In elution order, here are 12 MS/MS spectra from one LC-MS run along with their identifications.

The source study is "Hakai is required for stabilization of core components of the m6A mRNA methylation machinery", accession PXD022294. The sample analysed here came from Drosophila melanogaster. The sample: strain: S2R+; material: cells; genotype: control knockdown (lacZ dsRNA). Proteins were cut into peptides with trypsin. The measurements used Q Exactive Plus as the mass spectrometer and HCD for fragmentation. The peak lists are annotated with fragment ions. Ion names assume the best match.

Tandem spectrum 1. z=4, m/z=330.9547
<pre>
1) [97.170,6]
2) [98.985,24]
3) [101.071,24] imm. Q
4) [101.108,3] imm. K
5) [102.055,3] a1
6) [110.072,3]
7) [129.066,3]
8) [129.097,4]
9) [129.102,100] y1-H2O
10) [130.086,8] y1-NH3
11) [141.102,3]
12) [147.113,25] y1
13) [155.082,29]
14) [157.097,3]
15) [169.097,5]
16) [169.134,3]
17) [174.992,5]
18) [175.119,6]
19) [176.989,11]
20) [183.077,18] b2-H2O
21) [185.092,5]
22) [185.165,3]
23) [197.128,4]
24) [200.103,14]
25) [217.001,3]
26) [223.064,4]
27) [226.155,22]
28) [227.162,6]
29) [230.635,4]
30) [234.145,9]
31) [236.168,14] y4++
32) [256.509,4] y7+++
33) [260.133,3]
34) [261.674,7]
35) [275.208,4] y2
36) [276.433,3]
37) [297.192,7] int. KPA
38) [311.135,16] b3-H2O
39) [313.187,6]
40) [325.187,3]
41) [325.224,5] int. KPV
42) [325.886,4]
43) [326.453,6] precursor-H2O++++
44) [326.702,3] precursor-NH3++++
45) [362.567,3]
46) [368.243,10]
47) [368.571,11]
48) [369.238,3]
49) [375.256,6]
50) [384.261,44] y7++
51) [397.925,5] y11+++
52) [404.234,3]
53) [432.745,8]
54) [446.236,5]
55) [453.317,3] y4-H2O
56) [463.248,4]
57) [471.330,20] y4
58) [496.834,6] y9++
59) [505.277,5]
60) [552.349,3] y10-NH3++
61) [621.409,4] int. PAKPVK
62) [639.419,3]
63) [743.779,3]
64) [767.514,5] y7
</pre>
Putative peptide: EAQPKPAKPVKK (99%)
Modified residues: none
Monoisotopic mass: 1319.7925 Da
Intensity explained: 55%
Backbone bonds with an ion: 6 of 11
Residues whose order the peaks leave open: A2-Q3, P4-K5, P6-K8, P9-V10

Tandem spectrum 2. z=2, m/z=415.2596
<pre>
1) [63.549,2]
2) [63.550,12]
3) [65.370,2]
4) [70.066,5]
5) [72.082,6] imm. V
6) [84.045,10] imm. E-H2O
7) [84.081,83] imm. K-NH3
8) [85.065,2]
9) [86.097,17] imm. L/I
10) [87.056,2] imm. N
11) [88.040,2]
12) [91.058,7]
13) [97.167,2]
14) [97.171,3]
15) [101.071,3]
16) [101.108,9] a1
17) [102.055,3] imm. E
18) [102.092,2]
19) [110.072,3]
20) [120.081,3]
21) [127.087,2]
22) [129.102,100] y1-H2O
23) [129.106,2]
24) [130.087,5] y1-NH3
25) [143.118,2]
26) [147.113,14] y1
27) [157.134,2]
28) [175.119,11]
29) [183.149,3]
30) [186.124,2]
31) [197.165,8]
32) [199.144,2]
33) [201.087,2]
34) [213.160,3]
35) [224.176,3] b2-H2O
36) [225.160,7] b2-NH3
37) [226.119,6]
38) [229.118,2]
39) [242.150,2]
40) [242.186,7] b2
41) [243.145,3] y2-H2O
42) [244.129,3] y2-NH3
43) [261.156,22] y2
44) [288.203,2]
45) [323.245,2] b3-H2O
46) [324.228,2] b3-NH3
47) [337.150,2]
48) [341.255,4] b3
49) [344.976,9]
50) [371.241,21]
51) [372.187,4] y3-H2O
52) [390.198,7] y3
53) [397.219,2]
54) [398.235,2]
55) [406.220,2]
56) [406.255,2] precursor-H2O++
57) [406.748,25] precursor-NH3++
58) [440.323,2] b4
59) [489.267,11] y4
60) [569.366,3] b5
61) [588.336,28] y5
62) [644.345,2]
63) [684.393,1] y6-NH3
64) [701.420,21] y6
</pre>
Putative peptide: KLVVENK (99%)
Modified residues: none
Monoisotopic mass: 828.5069 Da
Intensity explained: 75%
Backbone bonds with an ion: 6 of 6
Taxon: Drosophila melanogaster
Residues whose order the peaks leave open: none

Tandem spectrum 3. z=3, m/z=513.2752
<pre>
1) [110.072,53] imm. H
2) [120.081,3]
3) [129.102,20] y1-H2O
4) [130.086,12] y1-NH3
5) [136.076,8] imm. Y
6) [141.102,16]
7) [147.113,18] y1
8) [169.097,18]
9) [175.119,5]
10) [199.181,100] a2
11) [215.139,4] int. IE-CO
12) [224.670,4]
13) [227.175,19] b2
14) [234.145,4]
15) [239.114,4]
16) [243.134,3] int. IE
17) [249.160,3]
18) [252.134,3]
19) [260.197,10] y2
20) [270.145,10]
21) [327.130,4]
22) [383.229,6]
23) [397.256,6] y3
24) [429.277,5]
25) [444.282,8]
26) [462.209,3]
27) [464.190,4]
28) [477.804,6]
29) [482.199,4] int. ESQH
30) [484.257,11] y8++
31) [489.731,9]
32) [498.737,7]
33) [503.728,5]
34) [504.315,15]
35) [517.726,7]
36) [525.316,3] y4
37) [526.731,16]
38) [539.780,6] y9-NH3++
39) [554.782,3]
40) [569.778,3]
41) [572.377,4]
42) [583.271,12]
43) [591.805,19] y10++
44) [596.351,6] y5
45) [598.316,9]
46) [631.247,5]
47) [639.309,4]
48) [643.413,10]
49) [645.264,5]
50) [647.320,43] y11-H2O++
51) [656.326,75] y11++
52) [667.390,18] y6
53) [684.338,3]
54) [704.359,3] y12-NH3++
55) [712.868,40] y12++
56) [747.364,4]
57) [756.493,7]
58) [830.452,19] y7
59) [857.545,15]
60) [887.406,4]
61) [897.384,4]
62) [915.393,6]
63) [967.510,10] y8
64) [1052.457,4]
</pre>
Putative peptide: LIESQHYAAQHIK (99%)
Modified residues: none
Monoisotopic mass: 1536.8049 Da
Intensity explained: 66%
Backbone bonds with an ion: 11 of 12
Residues whose order the peaks leave open: S4-Q5

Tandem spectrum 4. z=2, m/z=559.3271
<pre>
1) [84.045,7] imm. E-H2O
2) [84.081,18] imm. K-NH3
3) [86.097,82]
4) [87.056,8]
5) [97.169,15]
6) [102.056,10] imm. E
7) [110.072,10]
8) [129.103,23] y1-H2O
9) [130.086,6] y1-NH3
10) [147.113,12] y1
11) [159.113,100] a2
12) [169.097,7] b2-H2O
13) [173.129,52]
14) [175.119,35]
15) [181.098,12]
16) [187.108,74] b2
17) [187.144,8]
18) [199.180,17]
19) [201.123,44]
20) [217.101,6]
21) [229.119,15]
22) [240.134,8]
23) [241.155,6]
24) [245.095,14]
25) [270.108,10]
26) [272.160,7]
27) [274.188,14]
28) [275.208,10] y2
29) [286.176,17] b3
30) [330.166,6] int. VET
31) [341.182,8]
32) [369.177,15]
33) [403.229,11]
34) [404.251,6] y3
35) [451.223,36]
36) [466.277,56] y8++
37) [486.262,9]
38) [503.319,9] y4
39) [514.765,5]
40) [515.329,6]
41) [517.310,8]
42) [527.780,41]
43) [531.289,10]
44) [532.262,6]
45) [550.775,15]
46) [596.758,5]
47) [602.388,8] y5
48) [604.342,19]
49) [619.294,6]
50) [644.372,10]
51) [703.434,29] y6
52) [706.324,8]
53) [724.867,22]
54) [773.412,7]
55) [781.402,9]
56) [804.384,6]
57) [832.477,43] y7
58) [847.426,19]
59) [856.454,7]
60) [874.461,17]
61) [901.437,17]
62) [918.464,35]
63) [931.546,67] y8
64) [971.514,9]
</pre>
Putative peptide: SVVETVVEKK (99%)
Modified residues: none
Monoisotopic mass: 1116.6390 Da
Intensity explained: 41%
Backbone bonds with an ion: 8 of 9
Taxon: Drosophila melanogaster
Residues whose order the peaks leave open: S1-V2
Probable second peptide in the scan: M[+15.9949]PTELQEVR, charge 2, m/z 559.78; its peaks: 175.12 y1, 245.10 b2, 274.19 y2, 403.23 y3, 531.29 y4, 644.37 y5, 773.41 y6, 874.46 y7, 971.51 y8

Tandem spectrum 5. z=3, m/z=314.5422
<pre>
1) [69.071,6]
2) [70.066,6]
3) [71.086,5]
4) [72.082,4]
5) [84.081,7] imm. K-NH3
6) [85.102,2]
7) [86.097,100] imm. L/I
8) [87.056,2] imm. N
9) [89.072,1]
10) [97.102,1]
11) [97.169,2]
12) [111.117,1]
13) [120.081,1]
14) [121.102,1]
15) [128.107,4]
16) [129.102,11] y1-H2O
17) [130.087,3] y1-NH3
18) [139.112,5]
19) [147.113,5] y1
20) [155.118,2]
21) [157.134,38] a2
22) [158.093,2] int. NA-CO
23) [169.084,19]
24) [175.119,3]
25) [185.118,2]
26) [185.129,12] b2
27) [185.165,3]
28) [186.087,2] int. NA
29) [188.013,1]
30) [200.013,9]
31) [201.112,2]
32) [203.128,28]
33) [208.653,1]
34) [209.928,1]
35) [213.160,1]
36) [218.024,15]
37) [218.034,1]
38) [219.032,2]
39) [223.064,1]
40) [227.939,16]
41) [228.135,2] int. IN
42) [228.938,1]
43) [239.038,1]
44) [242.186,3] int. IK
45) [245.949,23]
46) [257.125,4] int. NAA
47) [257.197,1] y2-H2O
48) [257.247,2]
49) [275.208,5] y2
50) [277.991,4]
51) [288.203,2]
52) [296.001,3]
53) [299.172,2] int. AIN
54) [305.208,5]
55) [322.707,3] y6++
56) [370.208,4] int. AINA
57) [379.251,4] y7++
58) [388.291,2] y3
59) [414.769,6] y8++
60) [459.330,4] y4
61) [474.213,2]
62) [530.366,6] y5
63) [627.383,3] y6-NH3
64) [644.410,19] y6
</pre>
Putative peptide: IAINAAIKK (99%)
Modified residues: none
Monoisotopic mass: 940.6070 Da
Intensity explained: 56%
Backbone bonds with an ion: 8 of 8
Residues whose order the peaks leave open: none

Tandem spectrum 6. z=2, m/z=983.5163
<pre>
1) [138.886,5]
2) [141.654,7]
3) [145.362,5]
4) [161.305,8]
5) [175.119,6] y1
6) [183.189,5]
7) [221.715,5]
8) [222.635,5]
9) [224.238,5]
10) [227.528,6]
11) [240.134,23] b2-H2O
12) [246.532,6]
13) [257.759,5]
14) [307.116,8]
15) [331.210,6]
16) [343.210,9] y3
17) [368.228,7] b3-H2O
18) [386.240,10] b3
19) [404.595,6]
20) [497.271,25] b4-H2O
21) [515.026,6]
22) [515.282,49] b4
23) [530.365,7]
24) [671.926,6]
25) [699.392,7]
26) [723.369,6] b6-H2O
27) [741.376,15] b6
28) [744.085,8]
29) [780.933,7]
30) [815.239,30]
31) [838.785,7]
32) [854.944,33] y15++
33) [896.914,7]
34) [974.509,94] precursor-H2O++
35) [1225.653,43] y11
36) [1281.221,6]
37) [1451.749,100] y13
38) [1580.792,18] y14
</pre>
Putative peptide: EKKEPEPTSEILQNPAR (90%)
Modified residues: none
Monoisotopic mass: 1965.0167 Da
Intensity explained: 72%
Backbone bonds with an ion: 6 of 16
Taxon: Drosophila melanogaster
Residues whose order the peaks leave open: E1-K2, P5-E6, P7-N14, P15-A16

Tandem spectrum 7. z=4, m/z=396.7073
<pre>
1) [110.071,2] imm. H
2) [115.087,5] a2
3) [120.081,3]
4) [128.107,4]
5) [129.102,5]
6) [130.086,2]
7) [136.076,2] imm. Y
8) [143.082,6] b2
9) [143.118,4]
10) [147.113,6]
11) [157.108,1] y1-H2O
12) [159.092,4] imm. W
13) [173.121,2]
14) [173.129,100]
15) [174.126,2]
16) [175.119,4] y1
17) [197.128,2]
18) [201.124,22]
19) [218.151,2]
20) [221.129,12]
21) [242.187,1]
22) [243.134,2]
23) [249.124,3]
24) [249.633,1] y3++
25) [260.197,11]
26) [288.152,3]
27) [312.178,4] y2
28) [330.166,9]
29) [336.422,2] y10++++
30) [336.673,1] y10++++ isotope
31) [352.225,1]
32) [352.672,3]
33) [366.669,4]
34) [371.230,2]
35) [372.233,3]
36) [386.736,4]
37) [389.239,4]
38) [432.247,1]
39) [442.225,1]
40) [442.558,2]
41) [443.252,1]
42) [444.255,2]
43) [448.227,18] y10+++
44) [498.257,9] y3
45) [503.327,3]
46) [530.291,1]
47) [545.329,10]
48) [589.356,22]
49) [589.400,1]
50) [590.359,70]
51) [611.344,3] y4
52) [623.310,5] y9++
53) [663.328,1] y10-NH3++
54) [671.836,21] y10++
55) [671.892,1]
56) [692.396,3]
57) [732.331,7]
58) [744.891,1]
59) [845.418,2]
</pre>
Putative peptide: AAVPGREYEIWHR (99%)
Modified residues: none
Monoisotopic mass: 1582.8005 Da
Intensity explained: 21%
Backbone bonds with an ion: 7 of 12
Residues whose order the peaks leave open: G5-E9

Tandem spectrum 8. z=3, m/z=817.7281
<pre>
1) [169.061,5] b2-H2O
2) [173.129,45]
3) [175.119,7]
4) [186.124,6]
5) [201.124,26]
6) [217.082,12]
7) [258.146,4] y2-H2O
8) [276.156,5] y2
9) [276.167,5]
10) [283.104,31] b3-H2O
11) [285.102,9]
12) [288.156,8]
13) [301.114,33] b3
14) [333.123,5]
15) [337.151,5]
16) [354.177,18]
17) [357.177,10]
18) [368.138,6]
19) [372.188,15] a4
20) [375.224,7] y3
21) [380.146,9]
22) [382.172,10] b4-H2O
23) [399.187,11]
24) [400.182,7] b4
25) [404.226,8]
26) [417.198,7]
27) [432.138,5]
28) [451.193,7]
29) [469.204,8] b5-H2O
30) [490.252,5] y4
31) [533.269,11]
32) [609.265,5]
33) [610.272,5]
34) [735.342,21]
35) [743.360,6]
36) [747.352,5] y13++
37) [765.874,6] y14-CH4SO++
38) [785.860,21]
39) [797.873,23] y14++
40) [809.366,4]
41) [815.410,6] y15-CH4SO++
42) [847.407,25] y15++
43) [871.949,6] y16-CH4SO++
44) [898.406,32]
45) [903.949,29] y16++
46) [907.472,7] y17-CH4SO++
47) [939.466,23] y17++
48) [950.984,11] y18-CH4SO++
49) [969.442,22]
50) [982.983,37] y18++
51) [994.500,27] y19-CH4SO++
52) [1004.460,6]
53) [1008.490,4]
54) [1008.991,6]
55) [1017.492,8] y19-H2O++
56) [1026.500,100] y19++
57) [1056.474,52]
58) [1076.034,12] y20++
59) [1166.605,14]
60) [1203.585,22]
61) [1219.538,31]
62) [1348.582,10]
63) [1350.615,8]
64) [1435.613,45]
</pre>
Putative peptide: EGNVSSALVTTNERGDAM[+15.9949]IDVEK (99%)
Modified residues: oxidation on M18
Monoisotopic mass: 2450.1595 Da
Intensity explained: 46%
Backbone bonds with an ion: 11 of 22
Residues whose order the peaks leave open: E1-N3, T11-I19, E22-K23

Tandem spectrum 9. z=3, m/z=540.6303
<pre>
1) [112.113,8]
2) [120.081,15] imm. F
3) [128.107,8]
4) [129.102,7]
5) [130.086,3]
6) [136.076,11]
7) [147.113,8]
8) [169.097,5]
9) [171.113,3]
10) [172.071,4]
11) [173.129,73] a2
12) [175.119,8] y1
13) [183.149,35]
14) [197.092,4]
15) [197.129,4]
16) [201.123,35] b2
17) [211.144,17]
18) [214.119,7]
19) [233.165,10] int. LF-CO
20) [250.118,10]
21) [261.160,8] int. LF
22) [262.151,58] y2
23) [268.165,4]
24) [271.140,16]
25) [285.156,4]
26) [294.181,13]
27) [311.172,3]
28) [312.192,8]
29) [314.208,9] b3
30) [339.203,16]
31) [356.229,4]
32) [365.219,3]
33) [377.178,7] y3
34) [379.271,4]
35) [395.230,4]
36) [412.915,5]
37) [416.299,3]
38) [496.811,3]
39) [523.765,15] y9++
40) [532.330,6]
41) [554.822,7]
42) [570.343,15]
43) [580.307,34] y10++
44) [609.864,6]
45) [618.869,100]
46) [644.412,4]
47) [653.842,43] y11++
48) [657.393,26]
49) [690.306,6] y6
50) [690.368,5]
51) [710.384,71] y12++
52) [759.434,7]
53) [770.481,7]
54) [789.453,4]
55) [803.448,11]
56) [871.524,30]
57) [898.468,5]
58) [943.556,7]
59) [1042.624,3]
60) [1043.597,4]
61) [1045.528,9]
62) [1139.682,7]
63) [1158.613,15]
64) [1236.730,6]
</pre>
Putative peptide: SILFLLSRPTDDSR (99%)
Modified residues: none
Monoisotopic mass: 1618.8679 Da
Intensity explained: 43%
Backbone bonds with an ion: 8 of 13
Taxon: Drosophila melanogaster
Residues whose order the peaks leave open: S1-I2, L6-R8, P9-D11
Probable second peptide in the scan: VNGLPPVAIDLDRIK, charge 3, m/z 540.65; its peaks: 147.11 y1, 214.12 b2, 271.14 b3, 416.30 y3, 644.41 y5, 759.43 y6, 943.56 y8, 1042.62 y9, 1139.68 y10, 1236.73 y11

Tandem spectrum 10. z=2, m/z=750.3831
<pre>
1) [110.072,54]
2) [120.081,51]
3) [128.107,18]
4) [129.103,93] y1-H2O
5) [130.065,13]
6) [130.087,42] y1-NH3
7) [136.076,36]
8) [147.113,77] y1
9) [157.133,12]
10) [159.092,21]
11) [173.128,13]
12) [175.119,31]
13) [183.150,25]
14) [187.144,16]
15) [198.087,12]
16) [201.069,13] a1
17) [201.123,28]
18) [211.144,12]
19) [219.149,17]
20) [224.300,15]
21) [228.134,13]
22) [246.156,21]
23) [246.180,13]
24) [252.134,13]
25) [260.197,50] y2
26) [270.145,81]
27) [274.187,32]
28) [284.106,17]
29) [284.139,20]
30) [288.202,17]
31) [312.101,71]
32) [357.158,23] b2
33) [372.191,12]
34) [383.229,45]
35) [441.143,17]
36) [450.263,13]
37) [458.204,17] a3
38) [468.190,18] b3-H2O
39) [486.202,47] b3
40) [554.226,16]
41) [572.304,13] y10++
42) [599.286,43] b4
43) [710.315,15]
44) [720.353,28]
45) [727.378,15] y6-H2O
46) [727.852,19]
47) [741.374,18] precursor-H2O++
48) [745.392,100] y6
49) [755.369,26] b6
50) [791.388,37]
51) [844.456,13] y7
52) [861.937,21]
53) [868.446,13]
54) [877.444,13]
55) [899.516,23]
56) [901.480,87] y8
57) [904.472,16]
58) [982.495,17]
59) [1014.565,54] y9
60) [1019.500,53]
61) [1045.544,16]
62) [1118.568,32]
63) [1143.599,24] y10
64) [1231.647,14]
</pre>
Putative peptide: C[+125.0477]KELGVGSC[+125.0477]ILK (99%)
Modified residues: N-ethylmaleimide on C1 and N-ethylmaleimide on C9
Monoisotopic mass: 1498.7524 Da
Intensity explained: 42%
Backbone bonds with an ion: 7 of 11
Taxon: Drosophila melanogaster
Residues whose order the peaks leave open: C1-K2, G7-I10

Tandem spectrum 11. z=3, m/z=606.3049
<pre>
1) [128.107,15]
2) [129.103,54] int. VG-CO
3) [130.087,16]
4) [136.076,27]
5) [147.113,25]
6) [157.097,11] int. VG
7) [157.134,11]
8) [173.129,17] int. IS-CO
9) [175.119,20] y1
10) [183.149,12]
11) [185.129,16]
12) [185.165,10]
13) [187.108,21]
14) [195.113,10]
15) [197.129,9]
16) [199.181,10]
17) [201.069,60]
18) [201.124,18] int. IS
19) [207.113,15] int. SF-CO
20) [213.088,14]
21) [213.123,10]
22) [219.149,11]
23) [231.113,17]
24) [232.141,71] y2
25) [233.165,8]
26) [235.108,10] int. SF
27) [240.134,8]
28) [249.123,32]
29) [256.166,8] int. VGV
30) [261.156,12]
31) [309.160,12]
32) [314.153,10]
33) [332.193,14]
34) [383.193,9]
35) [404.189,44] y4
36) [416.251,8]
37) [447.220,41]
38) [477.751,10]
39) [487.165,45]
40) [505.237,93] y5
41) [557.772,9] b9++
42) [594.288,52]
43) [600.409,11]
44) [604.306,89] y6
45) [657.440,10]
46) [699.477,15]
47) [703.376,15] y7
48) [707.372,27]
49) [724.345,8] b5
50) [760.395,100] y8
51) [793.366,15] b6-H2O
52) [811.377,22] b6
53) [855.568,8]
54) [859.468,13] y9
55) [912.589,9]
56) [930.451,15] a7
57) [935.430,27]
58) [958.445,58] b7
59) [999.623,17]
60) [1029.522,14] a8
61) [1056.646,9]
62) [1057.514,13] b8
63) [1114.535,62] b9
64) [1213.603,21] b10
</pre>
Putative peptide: ERC[+125.0477]PISFVGVVTGDGR (99%)
Modified residues: N-ethylmaleimide on C3
Monoisotopic mass: 1815.8938 Da
Intensity explained: 54%
Backbone bonds with an ion: 10 of 15
Taxon: Drosophila melanogaster
Residues whose order the peaks leave open: E1-I5, G13-D14

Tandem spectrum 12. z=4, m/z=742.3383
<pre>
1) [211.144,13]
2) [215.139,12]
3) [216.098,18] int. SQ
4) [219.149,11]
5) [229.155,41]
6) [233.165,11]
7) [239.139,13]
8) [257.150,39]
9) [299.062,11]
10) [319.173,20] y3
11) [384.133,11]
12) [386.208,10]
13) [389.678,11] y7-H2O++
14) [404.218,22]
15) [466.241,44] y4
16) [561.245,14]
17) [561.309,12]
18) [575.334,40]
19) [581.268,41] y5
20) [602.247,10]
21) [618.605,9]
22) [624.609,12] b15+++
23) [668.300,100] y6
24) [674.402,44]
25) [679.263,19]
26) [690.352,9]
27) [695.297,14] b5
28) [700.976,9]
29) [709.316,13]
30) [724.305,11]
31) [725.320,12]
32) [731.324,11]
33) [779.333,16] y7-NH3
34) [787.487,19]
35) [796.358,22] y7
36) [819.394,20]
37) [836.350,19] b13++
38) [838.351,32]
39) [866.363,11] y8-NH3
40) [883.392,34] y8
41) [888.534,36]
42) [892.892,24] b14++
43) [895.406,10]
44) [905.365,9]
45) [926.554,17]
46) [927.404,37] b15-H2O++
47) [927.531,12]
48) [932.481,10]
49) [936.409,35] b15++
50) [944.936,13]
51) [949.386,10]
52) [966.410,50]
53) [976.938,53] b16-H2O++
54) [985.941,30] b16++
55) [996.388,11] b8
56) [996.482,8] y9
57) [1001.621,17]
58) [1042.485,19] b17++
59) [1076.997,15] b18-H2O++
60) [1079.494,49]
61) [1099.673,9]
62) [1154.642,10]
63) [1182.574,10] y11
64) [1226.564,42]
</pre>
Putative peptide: FM[+15.9949]RPM[+15.9949]ADDYFIDHISVLSQSDFSGR (99%)
Modified residues: oxidation on M2 and oxidation on M5
Monoisotopic mass: 2965.3375 Da
Intensity explained: 44%
Backbone bonds with an ion: 12 of 24
Taxon: Drosophila melanogaster
Residues whose order the peaks leave open: F1-M5, A6-D8, Y9-H13, S23-R25